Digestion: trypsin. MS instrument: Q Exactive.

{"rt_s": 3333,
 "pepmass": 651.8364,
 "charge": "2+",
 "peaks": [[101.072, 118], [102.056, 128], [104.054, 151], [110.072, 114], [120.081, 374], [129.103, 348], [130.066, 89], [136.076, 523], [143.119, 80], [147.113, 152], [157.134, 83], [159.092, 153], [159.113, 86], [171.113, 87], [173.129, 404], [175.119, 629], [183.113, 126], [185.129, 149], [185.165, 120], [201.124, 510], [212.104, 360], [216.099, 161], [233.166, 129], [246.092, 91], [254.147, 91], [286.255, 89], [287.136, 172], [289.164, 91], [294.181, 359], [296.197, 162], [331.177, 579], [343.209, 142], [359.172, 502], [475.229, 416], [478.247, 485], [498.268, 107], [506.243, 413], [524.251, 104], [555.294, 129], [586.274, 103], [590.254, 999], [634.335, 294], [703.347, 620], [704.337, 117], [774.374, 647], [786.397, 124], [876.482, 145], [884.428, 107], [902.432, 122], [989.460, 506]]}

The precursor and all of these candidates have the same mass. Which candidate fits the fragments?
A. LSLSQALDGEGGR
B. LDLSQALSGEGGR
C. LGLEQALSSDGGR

A fits best. Compare the matched b and y ions: 9 for A, 3 for B and 3 for C.

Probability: 0.99
Ion assignments: 590.254: y6, 774.374: y8, 175.119: y1, 703.347: y7, 201.124: b2, 989.460: y10, 475.229: y5, 173.129: a2, 287.136: internal-SQA, 296.197: b3-H2O, 216.099: internal-SQ, 185.129: internal-AL, 102.056: Imm-E, 183.113: b2-H2O, 902.432: y9, 101.072: Imm-Q, 884.428: y9-H2O, 289.164: y3, 157.134: internal-AL-CO